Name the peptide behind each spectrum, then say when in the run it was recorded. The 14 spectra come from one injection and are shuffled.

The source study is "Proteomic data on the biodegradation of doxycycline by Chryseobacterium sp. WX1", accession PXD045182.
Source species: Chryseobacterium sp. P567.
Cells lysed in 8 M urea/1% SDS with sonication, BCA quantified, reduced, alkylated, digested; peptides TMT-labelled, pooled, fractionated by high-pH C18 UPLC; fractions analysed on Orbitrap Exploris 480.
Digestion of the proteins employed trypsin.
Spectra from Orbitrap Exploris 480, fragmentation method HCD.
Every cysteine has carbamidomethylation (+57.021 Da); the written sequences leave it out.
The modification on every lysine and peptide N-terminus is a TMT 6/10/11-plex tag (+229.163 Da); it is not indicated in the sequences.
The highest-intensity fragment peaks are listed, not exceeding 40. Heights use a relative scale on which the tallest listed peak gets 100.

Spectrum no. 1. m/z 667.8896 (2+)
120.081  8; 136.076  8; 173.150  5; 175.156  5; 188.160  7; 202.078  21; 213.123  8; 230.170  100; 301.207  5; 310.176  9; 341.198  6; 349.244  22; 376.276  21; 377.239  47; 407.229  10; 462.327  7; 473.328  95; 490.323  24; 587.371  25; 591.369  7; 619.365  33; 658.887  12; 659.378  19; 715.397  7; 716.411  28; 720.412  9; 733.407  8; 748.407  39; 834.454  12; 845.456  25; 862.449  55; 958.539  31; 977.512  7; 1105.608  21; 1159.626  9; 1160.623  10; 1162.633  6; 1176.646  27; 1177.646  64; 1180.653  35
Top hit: FLEENPK
Posterior probability: 0.99
Peak labels: 120.08 imm. F, 230.17 tag ion, 349.24 a1, 376.28 y1, 377.24 b1, 462.33 a2, 473.33 y2, 490.32 b2, 587.37 y3, 591.37 a3, 619.37 b3, 658.89 prec-H2O++, 659.38 prec-NH3++, 716.41 y4, 720.41 a4, 748.41 b4, 834.45 a5, 845.46 y5, 862.45 b5, 958.54 y6
Eluted at 29.1 min

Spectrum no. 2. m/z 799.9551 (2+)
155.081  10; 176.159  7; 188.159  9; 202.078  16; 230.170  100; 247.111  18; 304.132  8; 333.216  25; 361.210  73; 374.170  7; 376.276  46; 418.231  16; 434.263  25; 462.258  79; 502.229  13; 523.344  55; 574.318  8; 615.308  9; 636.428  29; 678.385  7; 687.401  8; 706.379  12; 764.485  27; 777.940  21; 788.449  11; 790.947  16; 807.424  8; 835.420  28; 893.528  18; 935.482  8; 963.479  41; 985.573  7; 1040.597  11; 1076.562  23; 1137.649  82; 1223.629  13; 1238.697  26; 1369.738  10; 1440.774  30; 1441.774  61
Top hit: MTPFEQIFK
Posterior probability: 0.99
Peak labels: 230.17 tag ion, 333.22 a1, 361.21 b1, 374.17 internal PFE, 376.28 y1, 434.26 a2, 462.26 b2, 502.23 internal PFEQ, 523.34 y2, 615.31 internal PFEQI, 636.43 y3, 678.39 a4, 706.38 b4, 764.49 y4, 790.95 prec-H2O++, 807.42 a5, 835.42 b5, 893.53 y5, 935.48 a6, 963.48 b6, 1040.60 y6, 1076.56 b7, 1137.65 y7, 1223.63 b8, 1238.70 y8
Eluted at 41.9 min

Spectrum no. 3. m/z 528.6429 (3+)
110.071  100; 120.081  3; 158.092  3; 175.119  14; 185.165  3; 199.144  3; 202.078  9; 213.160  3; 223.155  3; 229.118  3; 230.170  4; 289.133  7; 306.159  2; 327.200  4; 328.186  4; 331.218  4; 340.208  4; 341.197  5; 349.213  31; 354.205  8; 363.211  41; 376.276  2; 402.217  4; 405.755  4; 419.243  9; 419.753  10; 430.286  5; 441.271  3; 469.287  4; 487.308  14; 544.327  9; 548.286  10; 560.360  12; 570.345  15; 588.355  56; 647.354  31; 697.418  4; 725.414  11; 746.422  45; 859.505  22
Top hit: TVGTHLVVELMR
Posterior probability: 0.99
Peak labels: 110.07 imm. H, 158.09 y1-NH3, 175.12 y1, 185.17 internal LV-CO, 199.14 internal VV, 213.16 internal LV, 229.12 internal VE, 230.17 tag ion, 289.13 y2-NH3, 306.16 y2, 328.19 internal VVE, 331.22 b1, 354.21 b5-H2O++, 363.21 b5++, 402.22 y3-NH3, 419.24 y3, 419.75 b6++, 430.29 b2, 441.27 internal LVVE, 469.29 b7++, 487.31 b3, 548.29 y4, 560.36 a4, 570.35 b4-H2O, 588.36 b4, 647.35 y5, 697.42 a5, 725.41 b5, 746.42 y6, 859.51 y7
Eluted at 34.5 min

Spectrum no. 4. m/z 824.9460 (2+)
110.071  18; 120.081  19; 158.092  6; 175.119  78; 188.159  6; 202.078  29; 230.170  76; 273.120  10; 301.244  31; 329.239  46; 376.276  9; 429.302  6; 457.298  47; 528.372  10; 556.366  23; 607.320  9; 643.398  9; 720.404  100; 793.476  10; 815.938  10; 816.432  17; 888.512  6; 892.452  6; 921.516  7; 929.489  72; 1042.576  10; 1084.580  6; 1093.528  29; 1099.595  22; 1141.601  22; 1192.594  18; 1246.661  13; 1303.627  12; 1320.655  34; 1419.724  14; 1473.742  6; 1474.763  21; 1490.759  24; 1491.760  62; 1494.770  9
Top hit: VQVSNGDIGFIDR
Posterior probability: 0.99
Peak labels: 120.08 imm. F, 158.09 y1-NH3, 175.12 y1, 230.17 tag ion, 273.12 y2-NH3, 301.24 a1, 329.24 b1, 429.30 a2, 457.30 b2, 528.37 a3, 556.37 b3, 607.32 y5, 643.40 b4, 720.40 y6, 815.94 prec-H2O++, 816.43 prec-NH3++, 892.45 y8, 929.49 b7, 1042.58 b8, 1093.53 y10, 1099.60 b9, 1192.59 y11, 1246.66 b10, 1303.63 y12-NH3, 1320.66 y12, 1474.76 b12
Eluted at 32.2 min

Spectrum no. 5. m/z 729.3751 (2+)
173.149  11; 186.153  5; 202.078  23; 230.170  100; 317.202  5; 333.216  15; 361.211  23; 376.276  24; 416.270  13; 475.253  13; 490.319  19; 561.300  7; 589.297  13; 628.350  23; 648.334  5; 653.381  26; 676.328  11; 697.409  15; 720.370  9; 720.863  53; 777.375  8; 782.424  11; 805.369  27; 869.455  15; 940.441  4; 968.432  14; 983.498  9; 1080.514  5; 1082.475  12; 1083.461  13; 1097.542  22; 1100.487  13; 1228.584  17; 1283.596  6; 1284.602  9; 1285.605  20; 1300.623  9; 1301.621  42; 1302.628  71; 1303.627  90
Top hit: MNNSEYNK
Posterior probability: 0.99
Peak labels: 230.17 tag ion, 333.22 a1, 361.21 b1, 376.28 y1, 475.25 b2, 490.32 y2, 561.30 a3, 589.30 b3, 648.33 a4, 653.38 y3, 676.33 b4, 720.37 prec-H2O++, 720.86 prec-NH3++, 777.38 a5, 782.42 y4, 805.37 b5, 869.46 y5, 940.44 a6, 968.43 b6, 983.50 y6, 1080.51 y7-NH3, 1082.48 b7, 1097.54 y7
Eluted at 17.2 min

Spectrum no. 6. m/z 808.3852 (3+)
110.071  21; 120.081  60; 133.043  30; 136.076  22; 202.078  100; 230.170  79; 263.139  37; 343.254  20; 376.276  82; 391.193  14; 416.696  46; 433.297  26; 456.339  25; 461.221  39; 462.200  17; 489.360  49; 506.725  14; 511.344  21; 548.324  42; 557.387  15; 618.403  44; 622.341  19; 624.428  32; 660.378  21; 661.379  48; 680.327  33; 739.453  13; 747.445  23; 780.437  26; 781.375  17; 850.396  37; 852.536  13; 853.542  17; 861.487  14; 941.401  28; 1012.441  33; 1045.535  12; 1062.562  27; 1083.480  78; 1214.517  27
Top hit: MFGDTCAAMFSNNEELK
Posterior probability: 0.99
Peak labels: 120.08 imm. F, 133.04 imm. C(cam), 230.17 tag ion, 376.28 y1, 489.36 y2, 618.40 y3, 680.33 b4, 747.45 y4, 781.38 b5, 861.49 y5, 941.40 b6, 1012.44 b7, 1045.54 y7-NH3, 1062.56 y7, 1083.48 b8, 1214.52 b9
Eluted at 37.8 min

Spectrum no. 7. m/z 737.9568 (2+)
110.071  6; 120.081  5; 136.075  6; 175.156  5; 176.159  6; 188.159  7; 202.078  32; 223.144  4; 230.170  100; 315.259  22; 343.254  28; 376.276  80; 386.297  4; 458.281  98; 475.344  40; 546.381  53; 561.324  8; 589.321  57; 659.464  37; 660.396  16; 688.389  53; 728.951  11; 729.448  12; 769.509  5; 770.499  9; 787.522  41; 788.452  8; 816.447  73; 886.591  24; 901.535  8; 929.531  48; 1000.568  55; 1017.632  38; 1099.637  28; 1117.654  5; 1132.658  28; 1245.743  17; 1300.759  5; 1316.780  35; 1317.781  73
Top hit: LDMVQLAVK
Posterior probability: 0.99
Peak labels: 230.17 tag ion, 315.26 a1, 343.25 b1, 376.28 y1, 458.28 b2, 475.34 y2, 546.38 y3, 561.32 a3, 589.32 b3, 659.46 y4, 660.40 a4, 688.39 b4, 728.95 prec-H2O++, 729.45 prec-NH3++, 770.50 y5-NH3, 787.52 y5, 788.45 a5, 816.45 b5, 886.59 y6, 901.54 a6, 929.53 b6, 1000.57 b7, 1017.63 y7, 1099.64 b8, 1132.66 y8
Eluted at 39.7 min

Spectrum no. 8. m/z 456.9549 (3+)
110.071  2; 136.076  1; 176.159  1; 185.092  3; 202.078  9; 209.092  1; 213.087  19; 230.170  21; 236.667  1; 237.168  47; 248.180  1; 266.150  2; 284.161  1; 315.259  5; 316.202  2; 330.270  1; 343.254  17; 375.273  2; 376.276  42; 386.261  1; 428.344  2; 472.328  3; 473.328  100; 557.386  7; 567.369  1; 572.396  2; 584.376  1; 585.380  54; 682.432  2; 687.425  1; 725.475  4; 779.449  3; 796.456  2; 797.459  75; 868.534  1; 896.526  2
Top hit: LLEPDVPK
Posterior probability: 0.99
Peak labels: 185.09 internal PD-CO, 213.09 internal PD, 230.17 tag ion, 237.17 y2++, 315.26 a1, 343.25 b1, 376.28 y1, 428.34 a2, 473.33 y2, 557.39 a3, 567.37 b3-H2O, 572.40 y3, 585.38 b3, 682.43 b4, 687.43 y4, 779.45 b5-H2O, 797.46 b5, 868.53 a6, 896.53 b6
Eluted at 32.9 min

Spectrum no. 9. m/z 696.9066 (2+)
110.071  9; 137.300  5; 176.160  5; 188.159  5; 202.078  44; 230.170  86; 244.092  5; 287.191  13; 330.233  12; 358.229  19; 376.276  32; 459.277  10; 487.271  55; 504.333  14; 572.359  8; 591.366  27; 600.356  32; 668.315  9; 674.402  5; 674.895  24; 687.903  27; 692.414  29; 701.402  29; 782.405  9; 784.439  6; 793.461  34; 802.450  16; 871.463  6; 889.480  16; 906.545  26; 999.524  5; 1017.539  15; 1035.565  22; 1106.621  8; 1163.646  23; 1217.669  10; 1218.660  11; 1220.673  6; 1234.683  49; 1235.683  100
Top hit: GAELTTSQK
Posterior probability: 0.99
Peak labels: 230.17 tag ion, 287.19 b1, 330.23 a2, 358.23 b2, 376.28 y1, 459.28 a3, 487.27 b3, 504.33 y2, 572.36 a4, 591.37 y3, 600.36 b4, 674.40 y4-H2O, 687.90 prec-H2O++, 692.41 y4, 701.40 b5, 784.44 b6-H2O, 793.46 y5, 802.45 b6, 889.48 b7, 906.55 y6, 999.52 b8-H2O, 1017.54 b8, 1106.62 y8
Eluted at 18.5 min

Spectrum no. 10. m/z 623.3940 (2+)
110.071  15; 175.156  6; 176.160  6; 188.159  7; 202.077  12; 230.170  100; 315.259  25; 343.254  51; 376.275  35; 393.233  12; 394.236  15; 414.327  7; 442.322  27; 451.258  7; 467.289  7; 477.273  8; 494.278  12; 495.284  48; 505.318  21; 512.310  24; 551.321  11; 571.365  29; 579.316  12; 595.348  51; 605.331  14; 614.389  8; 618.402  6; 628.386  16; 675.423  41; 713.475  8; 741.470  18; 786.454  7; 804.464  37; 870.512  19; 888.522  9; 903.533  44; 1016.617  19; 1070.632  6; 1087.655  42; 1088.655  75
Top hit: LVEGIEK
Posterior probability: 0.85
Could also be: IVEGIEK (prob. 0.15)
I/L variants: identical fragment masses.
Peak labels, assuming the first: 230.17 tag ion, 315.26 a1, 343.25 b1, 376.28 y1, 414.33 a2, 442.32 b2, 505.32 y2, 571.37 b3, 614.39 prec-H2O++, 618.40 y3, 628.39 b4, 675.42 y4, 713.48 a5, 741.47 b5, 786.45 y5-H2O, 804.46 y5, 870.51 b6, 903.53 y6
Eluted at 29.9 min

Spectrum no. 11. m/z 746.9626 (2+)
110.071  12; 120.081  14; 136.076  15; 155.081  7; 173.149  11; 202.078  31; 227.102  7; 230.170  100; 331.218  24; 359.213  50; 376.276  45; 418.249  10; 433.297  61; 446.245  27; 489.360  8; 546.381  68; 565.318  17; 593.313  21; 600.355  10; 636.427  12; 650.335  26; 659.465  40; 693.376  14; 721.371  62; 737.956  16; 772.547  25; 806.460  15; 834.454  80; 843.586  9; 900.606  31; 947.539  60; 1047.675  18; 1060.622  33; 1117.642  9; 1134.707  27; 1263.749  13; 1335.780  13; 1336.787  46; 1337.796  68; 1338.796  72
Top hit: ESFGALILGK
Posterior probability: 0.99
Peak labels: 120.08 imm. F, 230.17 tag ion, 331.22 a1, 359.21 b1, 376.28 y1, 418.25 a2, 433.30 y2, 446.25 b2, 546.38 y3, 565.32 a3, 593.31 b3, 650.34 b4, 659.47 y4, 693.38 a5, 721.37 b5, 737.96 prec-H2O++, 772.55 y5, 806.46 a6, 834.45 b6, 843.59 y6, 900.61 y7, 947.54 b7, 1047.68 y8, 1060.62 b8, 1117.64 b9, 1134.71 y9
Eluted at 41.2 min

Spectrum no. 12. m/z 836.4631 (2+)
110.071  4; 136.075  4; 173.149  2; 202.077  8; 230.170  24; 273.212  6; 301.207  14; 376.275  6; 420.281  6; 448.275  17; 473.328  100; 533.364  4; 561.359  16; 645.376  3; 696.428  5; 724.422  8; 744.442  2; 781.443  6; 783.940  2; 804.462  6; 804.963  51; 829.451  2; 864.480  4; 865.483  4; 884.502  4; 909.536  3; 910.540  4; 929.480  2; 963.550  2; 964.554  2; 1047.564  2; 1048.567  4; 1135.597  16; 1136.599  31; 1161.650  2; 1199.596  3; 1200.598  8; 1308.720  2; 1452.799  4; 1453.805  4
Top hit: AFLYGM(+15.99)VGDPK
Posterior probability: 0.99
Peak labels: 136.08 imm. Y, 230.17 tag ion, 273.21 a1, 301.21 b1, 376.28 y1, 420.28 a2, 448.28 b2, 473.33 y2, 533.36 a3, 561.36 b3, 645.38 y4, 696.43 a4, 724.42 b4, 744.44 y5, 781.44 b5, 804.46 prec-CH4SO++, 864.48 b6-CH4SO, 884.50 y7-CH4SO, 963.55 b7-CH4SO, 1047.56 y8-CH4SO, 1135.60 b9-CH4SO, 1199.60 b9
Eluted at 34.2 min

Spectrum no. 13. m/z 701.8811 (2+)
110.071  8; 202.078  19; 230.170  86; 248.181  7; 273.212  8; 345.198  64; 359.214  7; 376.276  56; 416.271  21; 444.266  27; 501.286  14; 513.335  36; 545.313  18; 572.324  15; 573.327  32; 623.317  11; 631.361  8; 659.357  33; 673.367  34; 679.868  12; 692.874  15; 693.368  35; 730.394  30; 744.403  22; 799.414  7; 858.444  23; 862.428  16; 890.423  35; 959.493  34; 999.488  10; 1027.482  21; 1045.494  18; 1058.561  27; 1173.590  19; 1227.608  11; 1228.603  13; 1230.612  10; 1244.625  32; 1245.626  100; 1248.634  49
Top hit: DVTNACHK
Posterior probability: 0.99
Peak labels: 110.07 imm. H, 230.17 tag ion, 345.20 b1, 376.28 y1, 416.27 a2, 444.27 b2, 513.34 y2, 545.31 b3, 631.36 a4, 659.36 b4, 673.37 y3, 692.87 prec-H2O++, 693.37 prec-NH3++, 730.39 b5, 744.40 y4, 858.44 y5, 862.43 a6, 890.42 b6, 959.49 y6, 999.49 a7, 1027.48 b7, 1058.56 y7
Eluted at 12.8 min

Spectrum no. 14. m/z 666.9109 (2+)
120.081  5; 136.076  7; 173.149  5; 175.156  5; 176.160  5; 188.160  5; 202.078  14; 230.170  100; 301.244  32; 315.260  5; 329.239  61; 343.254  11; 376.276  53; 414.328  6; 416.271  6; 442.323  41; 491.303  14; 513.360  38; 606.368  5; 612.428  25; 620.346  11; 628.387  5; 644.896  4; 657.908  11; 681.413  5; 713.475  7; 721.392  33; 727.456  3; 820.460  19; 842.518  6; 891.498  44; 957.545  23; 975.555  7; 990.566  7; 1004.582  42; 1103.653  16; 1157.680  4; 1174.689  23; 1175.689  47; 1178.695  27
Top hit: LVGEVTEK
Posterior probability: 0.98
Peak labels: 230.17 tag ion, 315.26 a1, 343.25 b1, 376.28 y1, 414.33 a2, 442.32 b2, 606.37 y3, 628.39 b4, 657.91 prec-H2O++, 727.46 b5, 891.50 y6, 957.55 b7, 990.57 y7
Eluted at 28.1 min